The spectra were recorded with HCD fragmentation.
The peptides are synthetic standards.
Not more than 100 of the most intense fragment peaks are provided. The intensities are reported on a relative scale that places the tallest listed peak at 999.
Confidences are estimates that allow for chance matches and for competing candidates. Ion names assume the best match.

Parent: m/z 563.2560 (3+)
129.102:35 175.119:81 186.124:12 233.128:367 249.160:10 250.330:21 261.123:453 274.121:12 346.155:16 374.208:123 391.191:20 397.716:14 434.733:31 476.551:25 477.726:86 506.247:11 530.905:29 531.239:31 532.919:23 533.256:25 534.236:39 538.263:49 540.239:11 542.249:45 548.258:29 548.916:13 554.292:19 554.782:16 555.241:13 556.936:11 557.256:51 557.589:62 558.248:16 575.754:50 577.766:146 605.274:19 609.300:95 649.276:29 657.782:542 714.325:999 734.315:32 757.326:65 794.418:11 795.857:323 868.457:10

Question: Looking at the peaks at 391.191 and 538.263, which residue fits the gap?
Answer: The separation is 147.072, consistent with phenylalanine (F) at residue mass 147.068.

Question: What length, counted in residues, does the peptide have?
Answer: Number of residues: 14.

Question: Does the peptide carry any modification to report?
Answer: Yep: carbamidomethylation on C4 and carbamidomethylation on C7.

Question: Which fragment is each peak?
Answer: y1 +R at 175.119 | y3 +TD at 391.191 | y4 +F at 538.263 | y5 +A at 609.300 | y7 +GK at 794.418 | y7(2+) at 397.716 | y8(2+) +C(cam) at 477.726 | y9(2+) +E at 542.249 | y10(2+) +A at 577.766 | y11(2+) +C(cam) at 657.782 | y12(2+) +I at 714.325 | y12(3+) at 476.551 | y13(2+) +Y at 795.857 | y13(3+) at 530.905 | b2 +PY at 261.123 | b3 +I at 374.208 | b4 +C(cam) at 534.236 | b5 +A at 605.274 | b6 +E at 734.315 | b9(2+) +C(cam)GK at 540.239 | b10(2+) +A at 575.754 | b13(2+) +FTD at 757.326 | a2 at 233.128 | a4 at 506.247 | prec-H2O(3+) at 557.256 | int GK at 186.124 | int IC(cam) at 274.121 | int C(cam)GK at 346.155 | y13(3+) M+1 at 531.239 | prec-H2O(3+) M+1 at 557.589

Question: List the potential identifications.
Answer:
1) PYIC(cam)AEC(cam)GKAFTDR [0.99]